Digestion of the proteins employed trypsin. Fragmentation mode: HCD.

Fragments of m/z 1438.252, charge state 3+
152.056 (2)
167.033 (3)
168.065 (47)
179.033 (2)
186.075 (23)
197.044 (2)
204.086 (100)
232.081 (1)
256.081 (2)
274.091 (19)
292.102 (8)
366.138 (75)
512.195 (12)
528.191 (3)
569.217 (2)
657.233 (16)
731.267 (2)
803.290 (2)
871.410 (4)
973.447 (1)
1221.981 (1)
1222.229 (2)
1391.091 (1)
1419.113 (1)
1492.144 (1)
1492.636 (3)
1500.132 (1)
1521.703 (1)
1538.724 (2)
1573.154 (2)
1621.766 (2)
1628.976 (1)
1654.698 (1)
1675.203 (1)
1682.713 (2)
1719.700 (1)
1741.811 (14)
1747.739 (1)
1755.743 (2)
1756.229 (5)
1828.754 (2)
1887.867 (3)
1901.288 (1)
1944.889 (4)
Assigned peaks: no assignments
Rank 1: no confident match